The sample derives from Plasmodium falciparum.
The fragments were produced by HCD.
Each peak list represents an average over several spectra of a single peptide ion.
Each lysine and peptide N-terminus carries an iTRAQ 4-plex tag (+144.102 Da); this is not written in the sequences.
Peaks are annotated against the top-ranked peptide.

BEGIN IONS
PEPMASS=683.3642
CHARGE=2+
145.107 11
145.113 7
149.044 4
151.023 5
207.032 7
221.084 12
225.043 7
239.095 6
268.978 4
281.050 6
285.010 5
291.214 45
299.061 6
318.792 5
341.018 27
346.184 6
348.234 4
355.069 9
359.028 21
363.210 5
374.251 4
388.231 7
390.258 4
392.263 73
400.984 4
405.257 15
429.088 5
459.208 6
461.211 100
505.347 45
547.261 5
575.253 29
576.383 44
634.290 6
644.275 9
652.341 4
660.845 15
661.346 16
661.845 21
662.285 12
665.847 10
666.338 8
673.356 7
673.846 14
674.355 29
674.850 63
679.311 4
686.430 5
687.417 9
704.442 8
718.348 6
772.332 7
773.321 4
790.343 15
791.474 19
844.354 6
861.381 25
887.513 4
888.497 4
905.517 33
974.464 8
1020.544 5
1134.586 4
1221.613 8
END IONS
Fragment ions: 291.21 y1+, 392.26 y2+, 505.35 y3+, 576.38 y4+, 704.44 y5+, 791.47 y6+, 905.52 y7+, 1020.54 y8+, 1134.59 y9+, 346.18 b2+, 461.21 b3+, 575.25 b4+, 662.29 b5+, 790.34 b6+, 861.38 b7+, 974.46 b8+, 374.25 y2-H2O+, 686.43 y5-H2O+, 687.42 y5-NH3+, 887.51 y7-H2O+, 888.50 y7-NH3+, 644.28 b5-H2O+, 772.33 b6-H2O+, 773.32 b6-NH3+, 844.35 b7-NH3+, 547.26 a4+, 634.29 a5+, 674.36 parent-H2O++, 674.85 parent-NH3++, 145.11 intact tag
Match: SNDNSQALTK (very strong)
Modified residues: only the fixed ones | Elemental formula: C50[13C]6H96N16[15N]2O21 | Calculated monoisotopic mass: 1364.7139 Da | Explained intensity: 68% | Order not shown by the fragments: none